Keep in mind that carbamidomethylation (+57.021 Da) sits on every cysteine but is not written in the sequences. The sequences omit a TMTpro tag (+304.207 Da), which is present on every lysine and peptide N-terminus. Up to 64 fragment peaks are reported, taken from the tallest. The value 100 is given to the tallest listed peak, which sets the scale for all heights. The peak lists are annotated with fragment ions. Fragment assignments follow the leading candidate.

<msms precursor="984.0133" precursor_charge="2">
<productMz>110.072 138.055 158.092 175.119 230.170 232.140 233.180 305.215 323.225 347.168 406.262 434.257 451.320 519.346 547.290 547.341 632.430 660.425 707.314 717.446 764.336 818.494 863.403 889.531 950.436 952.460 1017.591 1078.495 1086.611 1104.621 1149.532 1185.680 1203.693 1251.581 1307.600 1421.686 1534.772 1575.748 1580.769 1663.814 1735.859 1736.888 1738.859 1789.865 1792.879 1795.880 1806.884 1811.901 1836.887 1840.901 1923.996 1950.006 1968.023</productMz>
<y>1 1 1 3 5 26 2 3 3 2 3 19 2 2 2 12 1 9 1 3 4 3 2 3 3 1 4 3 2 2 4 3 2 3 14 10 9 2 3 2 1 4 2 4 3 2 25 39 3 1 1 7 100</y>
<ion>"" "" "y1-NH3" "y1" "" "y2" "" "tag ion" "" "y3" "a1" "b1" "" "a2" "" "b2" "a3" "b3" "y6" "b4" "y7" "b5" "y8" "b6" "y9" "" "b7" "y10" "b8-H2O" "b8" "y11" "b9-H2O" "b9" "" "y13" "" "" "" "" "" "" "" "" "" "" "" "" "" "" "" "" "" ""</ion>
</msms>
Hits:
1. EILGTAQSVGCSIDGR | very high, 99%
Chemical formula: C75[13C]7H140N22[15N]2O29S
Calculated monoisotopic mass: 1966.0114 Da
Precursor error: +0.3 ppm
Share of listed intensity explained: 36%
Backbone bonds with an ion: 13 of 15
Source protein: Large ribosomal subunit protein uL11 (RPL12, A0A9F2KTF3)
Measured neutral mass: 1966.012 Da
Order taken from the database: C11-I13

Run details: The sample was taken from Python bivittatus. Experimental condition: material: heart ventricle tissue; mixed: pooled feeding timepoints (TMT multiplex). The digesting enzyme was trypsin. The instrument in this experiment was Q Exactive HF-X. Charge deconvolution was applied to those fragments whose charge was readable.